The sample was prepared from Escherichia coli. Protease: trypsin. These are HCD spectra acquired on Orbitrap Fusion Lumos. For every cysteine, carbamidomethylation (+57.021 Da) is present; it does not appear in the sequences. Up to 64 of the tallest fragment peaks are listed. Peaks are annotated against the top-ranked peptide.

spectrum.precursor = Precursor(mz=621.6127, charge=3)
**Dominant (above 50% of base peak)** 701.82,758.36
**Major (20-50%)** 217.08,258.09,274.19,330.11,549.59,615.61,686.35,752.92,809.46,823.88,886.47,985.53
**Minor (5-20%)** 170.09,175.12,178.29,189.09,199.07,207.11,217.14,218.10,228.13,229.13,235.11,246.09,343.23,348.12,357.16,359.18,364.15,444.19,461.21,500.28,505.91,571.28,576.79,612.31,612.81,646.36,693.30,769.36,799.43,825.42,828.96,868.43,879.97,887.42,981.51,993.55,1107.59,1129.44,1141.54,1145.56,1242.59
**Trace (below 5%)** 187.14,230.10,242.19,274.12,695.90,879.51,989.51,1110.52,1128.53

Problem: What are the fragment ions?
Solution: 175.12: y1, 274.19: y2, 769.36: y6, 868.43: y7, 981.51: y8, 1141.54: y9, 571.28: y9(2+), 1242.59: y10, 701.82: y11(2+), 758.36: y12(2+), 505.91: y12(3+), 823.88: y13(2+), 549.59: y13(3+), 217.08: b2, 348.12: b3, 461.21: b4, 693.30: y11-17(2+), 199.07: b2-18, 330.11: b3-18, 189.09: a2, 615.61: parent-18(3+), 274.12: internal LC

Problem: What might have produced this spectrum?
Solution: DTMLCTCLVNEHDVR (0.99)
Further peaks fit a co-eluting peptide: NMINVALNNGTLQHPVK [z=3] - 246.09: b2, 343.23: y3, 359.18: b3, 879.51: y8, 993.55: y9, 1107.59: y10